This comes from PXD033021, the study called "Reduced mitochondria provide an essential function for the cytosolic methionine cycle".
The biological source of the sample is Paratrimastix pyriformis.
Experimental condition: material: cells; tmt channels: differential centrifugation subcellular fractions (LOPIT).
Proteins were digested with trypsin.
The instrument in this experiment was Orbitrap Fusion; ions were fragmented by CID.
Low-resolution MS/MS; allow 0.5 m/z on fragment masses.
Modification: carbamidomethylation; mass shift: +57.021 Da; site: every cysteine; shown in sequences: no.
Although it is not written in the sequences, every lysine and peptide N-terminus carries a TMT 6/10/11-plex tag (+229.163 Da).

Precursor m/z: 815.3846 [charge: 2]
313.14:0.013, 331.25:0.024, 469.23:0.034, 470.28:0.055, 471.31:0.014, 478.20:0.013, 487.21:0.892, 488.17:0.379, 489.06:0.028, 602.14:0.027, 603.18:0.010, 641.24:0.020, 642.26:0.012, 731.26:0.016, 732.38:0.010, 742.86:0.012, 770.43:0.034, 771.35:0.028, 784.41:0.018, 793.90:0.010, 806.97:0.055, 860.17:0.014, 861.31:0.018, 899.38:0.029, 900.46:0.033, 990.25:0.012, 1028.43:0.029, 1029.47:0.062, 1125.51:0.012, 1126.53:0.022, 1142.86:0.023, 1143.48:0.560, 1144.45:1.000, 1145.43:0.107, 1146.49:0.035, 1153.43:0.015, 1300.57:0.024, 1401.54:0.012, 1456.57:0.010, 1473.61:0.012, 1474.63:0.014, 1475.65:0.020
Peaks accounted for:
m/z 487.21: y4
m/z 602.14: y5
m/z 331.25: b1
m/z 478.20: b2
m/z 770.43: b4
m/z 899.38: b5
m/z 1028.43: b6
m/z 1143.48: b7
m/z 469.23: y4-H2O
m/z 470.28: y4-NH3
m/z 1126.53: b7-NH3
m/z 471.31: y4-NH3 iso1
m/z 488.17: y4 iso1
m/z 603.18: y5 iso1
Candidate sequences:
* TFYEEEDPSQR - firm, 99%
Molecular formula: C68[13C]4H105N16[15N]O26
Mass error: +1.5 ppm
Bond coverage: 6 of 10
Species: Paratrimastix pyriformis
Measured neutral mass: 1628.755 Da